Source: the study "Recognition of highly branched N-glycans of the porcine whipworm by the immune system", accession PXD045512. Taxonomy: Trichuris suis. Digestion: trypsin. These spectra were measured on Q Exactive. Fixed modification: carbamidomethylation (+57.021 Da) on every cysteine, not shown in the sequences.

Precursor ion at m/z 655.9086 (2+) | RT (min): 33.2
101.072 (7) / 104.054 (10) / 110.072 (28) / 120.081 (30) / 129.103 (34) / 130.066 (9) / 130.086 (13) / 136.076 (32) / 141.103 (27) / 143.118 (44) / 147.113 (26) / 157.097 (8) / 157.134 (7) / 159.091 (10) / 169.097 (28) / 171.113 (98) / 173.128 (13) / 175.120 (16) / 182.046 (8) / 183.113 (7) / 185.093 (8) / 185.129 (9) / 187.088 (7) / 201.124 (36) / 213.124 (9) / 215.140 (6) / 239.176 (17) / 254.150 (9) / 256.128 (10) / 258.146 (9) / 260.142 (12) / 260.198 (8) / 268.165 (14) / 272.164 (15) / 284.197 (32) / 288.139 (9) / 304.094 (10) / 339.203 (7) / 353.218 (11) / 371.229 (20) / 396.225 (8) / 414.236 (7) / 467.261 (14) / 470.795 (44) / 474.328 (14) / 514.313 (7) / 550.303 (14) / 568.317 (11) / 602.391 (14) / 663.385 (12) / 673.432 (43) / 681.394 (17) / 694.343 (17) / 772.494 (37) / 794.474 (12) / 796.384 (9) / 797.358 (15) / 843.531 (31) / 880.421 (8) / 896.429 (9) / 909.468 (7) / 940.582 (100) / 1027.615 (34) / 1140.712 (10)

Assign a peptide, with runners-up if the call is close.
VALSPAVAQTLIK (prob. 99%)

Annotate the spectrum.
101.072 (immonium Q), 129.103 (y_1-18), 130.086 (y_1-17), 141.103 (internal PA-28), 143.118 (a_2), 147.113 (y_1), 157.097 (internal SP-28), 157.134 (internal AL-28), 169.097 (internal PA), 171.113 (b_2), 173.128 (internal LS-28), 183.113 (internal LS-18), 185.093 (internal SP), 185.129 (internal AL), 201.124 (internal LS), 215.140 (internal TL), 256.128 (internal SPA), 260.198 (y_2), 268.165 (internal PAV), 284.197 (b_3), 339.203 (internal PAVA), 353.218 (b_4-18), 371.229 (b_4), 414.236 (internal AQTL), 467.261 (internal PAVAQ), 470.795 (y_9^2), 474.328 (y_4), 514.313 (y_10^2), 602.391 (y_5), 673.432 (y_6), 772.494 (y_7), 843.531 (y_8), 940.582 (y_9), 1027.615 (y_10)

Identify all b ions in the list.
b2, b3 and b4.

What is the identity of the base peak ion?
The ion at m/z 940.582 is y_9, corresponding to the last 9 residues (PAVAQTLIK), charge 1+.

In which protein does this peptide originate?
NAD(P) transhydrogenase, mitochondrial (M513_09753, A0A085N4Z7), residues 156 to 168.

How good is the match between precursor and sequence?
The computed m/z is 655.9057; the error is therefore +4.4 ppm.